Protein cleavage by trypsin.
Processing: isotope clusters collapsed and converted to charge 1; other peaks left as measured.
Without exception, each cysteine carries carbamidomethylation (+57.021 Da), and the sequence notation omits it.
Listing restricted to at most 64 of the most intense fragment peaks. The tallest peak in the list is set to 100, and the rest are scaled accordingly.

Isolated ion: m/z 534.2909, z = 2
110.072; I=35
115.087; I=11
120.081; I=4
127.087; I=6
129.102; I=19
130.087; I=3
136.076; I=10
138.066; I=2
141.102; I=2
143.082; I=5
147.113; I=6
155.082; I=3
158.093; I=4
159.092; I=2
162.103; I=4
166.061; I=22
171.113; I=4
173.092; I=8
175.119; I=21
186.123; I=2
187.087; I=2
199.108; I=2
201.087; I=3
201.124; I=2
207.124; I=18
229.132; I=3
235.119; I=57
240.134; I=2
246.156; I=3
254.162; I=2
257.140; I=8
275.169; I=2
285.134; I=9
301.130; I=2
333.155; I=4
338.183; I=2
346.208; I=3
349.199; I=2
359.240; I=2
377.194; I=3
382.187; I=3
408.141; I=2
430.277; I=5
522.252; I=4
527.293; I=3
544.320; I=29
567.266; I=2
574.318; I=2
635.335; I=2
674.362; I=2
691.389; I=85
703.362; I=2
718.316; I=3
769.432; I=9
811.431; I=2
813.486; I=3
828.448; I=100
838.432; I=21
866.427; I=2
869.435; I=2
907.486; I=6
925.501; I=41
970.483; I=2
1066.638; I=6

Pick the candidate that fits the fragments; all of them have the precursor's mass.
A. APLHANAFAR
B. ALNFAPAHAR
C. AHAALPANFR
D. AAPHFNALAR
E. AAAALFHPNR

D; AAPHFNALAR.

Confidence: 0.99
Annotated peaks: y1 +R 175.119, y2 +A 246.156, y3 +L 359.240, y4 +A 430.277, y5 +N 544.320, y6 +F 691.389, y7 +H 828.448, y8 +P 925.501, b2 +AA 143.082, b3 +P 240.134, b4 +H 377.194, y1-NH3 158.093, y2-NH3 229.132, y5-NH3 527.293, y6-NH3 674.362, a2 115.087, a4 349.199, int(PH-CO) 207.124, int(PH) 235.119, int(HF-CO) 257.140, int(HF) 285.134, int(FNA) 333.155, int(PHF) 382.187, int(PHFNA) 567.266, imm(H) 110.072, imm(F) 120.081